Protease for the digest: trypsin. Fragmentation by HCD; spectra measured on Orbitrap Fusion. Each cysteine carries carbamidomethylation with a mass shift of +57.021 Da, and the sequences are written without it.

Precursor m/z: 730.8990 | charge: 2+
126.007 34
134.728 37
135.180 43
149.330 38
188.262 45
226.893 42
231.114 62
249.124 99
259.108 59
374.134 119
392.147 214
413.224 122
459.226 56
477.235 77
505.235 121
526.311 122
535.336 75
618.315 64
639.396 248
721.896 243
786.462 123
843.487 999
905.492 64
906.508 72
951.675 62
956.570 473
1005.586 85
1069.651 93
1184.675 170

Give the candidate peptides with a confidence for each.
1. EFDLLGFLLTHR: 99%

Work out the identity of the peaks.
m/z 249.124: a2
m/z 259.108: b2-H2O
m/z 374.134: b3-H2O
m/z 392.147: b3
m/z 413.224: y3
m/z 477.235: a4
m/z 505.235: b4
m/z 526.311: y4
m/z 535.336: y9²⁺
m/z 618.315: b5
m/z 639.396: y5
m/z 721.896: prec-H2O²⁺
m/z 786.462: y6
m/z 843.487: y7
m/z 956.570: y8
m/z 1069.651: y9
m/z 1184.675: y10

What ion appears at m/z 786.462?
The peak at m/z 786.462 is assigned to y6, which represents the last 6 residues (FLLTHR), charge 1+.

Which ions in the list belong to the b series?
b3, b4 and b5.

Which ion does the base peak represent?
Ion y7 is the peak at m/z 843.487: the last 7 residues (GFLLTHR), charge 1+.

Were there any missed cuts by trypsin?
None were missed.